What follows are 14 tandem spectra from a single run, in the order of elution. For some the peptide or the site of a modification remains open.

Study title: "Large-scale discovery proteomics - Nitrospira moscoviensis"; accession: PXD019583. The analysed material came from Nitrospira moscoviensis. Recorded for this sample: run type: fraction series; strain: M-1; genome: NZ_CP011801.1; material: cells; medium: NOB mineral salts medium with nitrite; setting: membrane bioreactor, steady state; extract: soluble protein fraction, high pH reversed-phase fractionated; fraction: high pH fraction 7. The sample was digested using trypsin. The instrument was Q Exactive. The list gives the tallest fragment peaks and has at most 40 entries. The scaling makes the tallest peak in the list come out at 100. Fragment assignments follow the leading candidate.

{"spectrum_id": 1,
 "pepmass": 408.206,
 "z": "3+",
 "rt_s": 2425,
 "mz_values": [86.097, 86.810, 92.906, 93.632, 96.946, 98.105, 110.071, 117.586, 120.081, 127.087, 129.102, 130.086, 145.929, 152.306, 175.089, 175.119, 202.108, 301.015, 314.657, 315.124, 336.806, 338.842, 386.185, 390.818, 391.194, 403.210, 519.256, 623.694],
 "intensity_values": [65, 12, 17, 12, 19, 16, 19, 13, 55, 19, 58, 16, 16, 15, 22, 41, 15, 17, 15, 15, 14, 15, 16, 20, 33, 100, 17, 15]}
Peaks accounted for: nothing assigned
Call: unidentified

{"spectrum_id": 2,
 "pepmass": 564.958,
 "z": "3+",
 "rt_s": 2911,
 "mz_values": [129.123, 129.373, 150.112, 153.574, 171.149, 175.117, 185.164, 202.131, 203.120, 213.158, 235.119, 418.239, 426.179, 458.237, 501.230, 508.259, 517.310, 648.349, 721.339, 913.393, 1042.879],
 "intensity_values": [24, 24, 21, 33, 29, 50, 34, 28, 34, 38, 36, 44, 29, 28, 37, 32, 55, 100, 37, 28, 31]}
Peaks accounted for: 175.117: y1 | 418.239: y4 | 517.310: y5 | 648.349: y6 | 721.339: b6
Call: MNPHQLPQVMVATAR
Est. probability: 90%
Monoisotopic mass: 1691.8600 Da
Intensity explained: 37%
Bonds covered: 5 of 14
From protein: Transcriptional regulator, NifA subfamily, Fis Family (NITMOv2_4144, A0A0K2GHW8)
Location: 1-15

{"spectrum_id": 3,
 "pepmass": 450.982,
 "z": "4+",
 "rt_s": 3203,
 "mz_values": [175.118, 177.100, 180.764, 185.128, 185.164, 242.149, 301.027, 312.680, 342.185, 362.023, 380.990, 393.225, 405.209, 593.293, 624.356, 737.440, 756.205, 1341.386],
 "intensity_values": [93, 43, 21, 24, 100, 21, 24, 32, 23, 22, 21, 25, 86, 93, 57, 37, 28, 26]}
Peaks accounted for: 175.118: y1 | 185.128: b2 | 242.149: b3 | 342.185: internal GQR | 405.209: y3 | 593.293: y10^2
Call: LAGFGGLGQRPNPMTER
Est. probability: 90%
Monoisotopic mass: 1799.9101 Da
Intensity explained: 44%
Bonds covered: 5 of 16
From protein: Uncharacterized protein (NITMOv2_1768, A0A0K2GB67)
Location: 160-176

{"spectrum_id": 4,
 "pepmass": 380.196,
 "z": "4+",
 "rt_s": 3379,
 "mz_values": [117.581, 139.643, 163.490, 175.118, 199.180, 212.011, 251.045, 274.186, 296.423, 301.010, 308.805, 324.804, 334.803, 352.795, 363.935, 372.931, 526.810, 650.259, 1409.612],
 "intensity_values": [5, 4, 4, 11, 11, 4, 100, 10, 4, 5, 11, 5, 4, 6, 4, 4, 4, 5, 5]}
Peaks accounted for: nothing assigned
Call: unassigned

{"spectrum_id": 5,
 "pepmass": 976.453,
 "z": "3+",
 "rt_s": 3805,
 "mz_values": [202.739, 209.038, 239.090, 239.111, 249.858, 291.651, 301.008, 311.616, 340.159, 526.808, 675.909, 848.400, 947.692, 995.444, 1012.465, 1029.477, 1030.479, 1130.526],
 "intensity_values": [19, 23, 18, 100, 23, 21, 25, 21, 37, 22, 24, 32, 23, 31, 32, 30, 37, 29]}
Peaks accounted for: 239.111: b2 | 340.159: b3 | 848.400: y8-CH4SO | 1012.465: b9-NH3 | 1029.477: b9 | 1030.479: b9 M+1 | 1130.526: y10
Call: THTNPLSFMPSAAGVGSAAAFGHSAEHM[Oxidation]K
Est. probability: 55%
Other contenders: something unlisted (45%)

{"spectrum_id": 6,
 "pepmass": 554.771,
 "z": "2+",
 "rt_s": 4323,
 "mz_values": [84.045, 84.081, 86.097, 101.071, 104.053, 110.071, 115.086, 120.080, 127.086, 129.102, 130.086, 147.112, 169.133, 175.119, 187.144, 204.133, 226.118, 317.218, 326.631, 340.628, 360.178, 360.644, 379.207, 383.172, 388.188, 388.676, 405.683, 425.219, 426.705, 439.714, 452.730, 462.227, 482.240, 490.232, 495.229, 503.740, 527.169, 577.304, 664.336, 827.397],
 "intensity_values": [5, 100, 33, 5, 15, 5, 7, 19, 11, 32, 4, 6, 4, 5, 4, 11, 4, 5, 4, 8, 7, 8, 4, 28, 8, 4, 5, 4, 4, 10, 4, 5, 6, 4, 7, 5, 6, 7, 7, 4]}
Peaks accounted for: 84.045: imm. E-H2O | 86.097: imm. L/I | 101.071: a2 | 120.080: imm. F | 175.119: y1 | 482.240: y9-NH3^2
Call: AGFSGEGTLNR
Est. probability: 45%
Other contenders: something unlisted (55%)

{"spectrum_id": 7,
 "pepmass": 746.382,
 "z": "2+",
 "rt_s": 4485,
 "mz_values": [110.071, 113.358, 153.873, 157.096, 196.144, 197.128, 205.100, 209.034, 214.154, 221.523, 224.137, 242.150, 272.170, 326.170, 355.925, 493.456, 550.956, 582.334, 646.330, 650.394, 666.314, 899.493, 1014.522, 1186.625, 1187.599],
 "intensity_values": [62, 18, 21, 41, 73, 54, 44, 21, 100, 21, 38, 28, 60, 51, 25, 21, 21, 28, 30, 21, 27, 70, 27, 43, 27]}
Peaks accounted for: 214.154: a2 | 224.137: b2-H2O | 242.150: b2 | 272.170: y2 | 326.170: b3-NH3 | 582.334: y5-CH4SO | 646.330: y5 | 1186.625: y11-CH4SO
Call: QLTADGFLNLM[Oxidation]PR
Est. probability: 90%
Monoisotopic mass: 1490.7551 Da
Intensity explained: 39%
Bonds covered: 3 of 12
From protein: Protein TolB (tolB, A0A0K2GGW8)
Location: 203-215

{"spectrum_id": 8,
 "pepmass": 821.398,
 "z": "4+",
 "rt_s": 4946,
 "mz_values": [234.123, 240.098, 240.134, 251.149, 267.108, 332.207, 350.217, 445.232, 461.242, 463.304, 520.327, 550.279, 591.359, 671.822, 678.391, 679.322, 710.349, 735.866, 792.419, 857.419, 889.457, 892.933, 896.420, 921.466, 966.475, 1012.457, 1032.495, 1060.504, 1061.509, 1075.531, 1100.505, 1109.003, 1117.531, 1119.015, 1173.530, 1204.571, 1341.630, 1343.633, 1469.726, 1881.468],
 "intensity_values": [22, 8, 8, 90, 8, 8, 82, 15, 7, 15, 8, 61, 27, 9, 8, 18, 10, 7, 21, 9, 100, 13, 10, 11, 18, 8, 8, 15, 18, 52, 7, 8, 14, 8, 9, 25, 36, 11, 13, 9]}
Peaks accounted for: 251.149: b2 | 267.108: internal HE | 332.207: b3-H2O | 350.217: b3 | 445.232: y7^2 | 461.242: b9^2 | 463.304: b4 | 520.327: b5 | 550.279: y4 | 591.359: b6 | 678.391: b7 | 679.322: y5 | 889.457: y7 | 892.933: y14^2 | 921.466: b9 | 966.475: y15^2 | 1032.495: b10-NH3 | 1060.504: y17^2 | 1075.531: y8 | 1109.003: y18-NH3^2 | 1117.531: y18^2 | 1204.571: y9 | 1341.630: y10 | 1469.726: y11
Call: IHVIGASNEQNGMFSVEKHEWPIEPFMR
Est. probability: 99%
Monoisotopic mass: 3281.5750 Da
Intensity explained: 79%
Bonds covered: 18 of 27
From protein: Plastocyanin-like domain-containing protein (NITMOv2_3660, A0A0K2GHG0)
Location: 1499-1526

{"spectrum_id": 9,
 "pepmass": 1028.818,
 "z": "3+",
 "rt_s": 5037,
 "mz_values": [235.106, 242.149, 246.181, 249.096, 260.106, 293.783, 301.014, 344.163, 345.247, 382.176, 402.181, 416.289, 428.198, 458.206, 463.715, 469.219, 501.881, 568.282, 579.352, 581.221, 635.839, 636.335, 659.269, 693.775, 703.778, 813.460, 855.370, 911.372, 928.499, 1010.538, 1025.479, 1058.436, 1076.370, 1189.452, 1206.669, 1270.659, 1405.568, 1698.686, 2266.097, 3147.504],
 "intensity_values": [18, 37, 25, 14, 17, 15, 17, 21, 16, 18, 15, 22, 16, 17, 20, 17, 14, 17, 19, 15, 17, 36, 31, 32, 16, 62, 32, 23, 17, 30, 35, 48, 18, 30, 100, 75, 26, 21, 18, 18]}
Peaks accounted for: nothing assigned
Call: no peptide assigned

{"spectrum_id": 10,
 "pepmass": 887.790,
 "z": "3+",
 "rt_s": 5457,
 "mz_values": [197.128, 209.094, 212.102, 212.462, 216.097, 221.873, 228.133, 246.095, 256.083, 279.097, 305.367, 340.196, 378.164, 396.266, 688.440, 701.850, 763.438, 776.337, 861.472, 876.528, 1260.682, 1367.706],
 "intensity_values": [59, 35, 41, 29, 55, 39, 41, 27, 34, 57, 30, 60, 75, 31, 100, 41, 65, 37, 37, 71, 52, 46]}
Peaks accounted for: nothing assigned
Call: not identified

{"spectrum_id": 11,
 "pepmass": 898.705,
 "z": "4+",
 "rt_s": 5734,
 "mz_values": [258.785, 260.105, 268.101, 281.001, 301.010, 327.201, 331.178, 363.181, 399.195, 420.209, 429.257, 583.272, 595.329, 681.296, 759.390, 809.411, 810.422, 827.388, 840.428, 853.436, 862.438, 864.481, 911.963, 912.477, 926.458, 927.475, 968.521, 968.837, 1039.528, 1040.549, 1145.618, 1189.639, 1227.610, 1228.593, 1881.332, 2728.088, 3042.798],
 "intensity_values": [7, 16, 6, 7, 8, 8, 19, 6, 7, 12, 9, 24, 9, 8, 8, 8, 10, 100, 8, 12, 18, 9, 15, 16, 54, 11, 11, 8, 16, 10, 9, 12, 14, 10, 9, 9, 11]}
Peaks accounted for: nothing assigned
Call: unidentified

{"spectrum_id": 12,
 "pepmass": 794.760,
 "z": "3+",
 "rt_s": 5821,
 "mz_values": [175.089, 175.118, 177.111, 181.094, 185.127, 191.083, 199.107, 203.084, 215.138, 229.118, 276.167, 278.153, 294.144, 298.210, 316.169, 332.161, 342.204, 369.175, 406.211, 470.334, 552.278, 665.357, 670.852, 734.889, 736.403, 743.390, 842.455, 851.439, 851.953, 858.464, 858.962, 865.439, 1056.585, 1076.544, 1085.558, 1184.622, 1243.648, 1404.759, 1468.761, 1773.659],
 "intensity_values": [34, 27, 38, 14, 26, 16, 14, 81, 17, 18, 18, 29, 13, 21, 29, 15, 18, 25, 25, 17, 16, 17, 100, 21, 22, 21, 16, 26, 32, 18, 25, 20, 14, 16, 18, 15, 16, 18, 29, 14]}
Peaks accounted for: 175.089: a2 | 203.084: b2 | 294.144: y2 | 298.210: internal AII | 316.169: b3 | 342.204: internal IID | 734.889: y13^2 | 743.390: y6 | 842.455: y7 | 1056.585: y9 | 1468.761: y13
Call: MAIIDITGVPTVDTLVAQHLM[Oxidation]K
Est. probability: 90%
Monoisotopic mass: 2381.2698 Da
Intensity explained: 31%
Bonds covered: 7 of 21
From protein: Putative RsbT co-antagonist protein rsbRA (NITMOv2_2687, A0A0K2GE18)
Location: 201-222

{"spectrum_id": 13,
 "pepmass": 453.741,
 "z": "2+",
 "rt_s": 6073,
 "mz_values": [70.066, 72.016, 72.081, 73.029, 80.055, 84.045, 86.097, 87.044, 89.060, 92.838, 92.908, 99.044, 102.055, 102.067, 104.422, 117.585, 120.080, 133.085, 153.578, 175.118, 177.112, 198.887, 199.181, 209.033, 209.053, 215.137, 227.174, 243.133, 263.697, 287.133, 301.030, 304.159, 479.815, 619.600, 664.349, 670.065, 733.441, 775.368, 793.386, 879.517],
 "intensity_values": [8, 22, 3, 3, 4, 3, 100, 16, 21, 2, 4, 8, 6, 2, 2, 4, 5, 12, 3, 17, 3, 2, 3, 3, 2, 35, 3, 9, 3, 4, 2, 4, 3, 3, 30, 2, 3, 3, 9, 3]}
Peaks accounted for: nothing assigned
Call: no peptide assigned

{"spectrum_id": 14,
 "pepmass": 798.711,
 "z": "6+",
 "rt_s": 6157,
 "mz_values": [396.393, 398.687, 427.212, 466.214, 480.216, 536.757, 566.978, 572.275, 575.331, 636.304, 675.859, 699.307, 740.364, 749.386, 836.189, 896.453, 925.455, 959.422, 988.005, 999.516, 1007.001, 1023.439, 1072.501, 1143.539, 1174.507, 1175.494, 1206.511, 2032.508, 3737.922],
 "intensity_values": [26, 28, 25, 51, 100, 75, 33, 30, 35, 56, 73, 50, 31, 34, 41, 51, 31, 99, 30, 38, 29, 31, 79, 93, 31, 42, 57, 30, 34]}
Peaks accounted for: nothing assigned
Call: unknown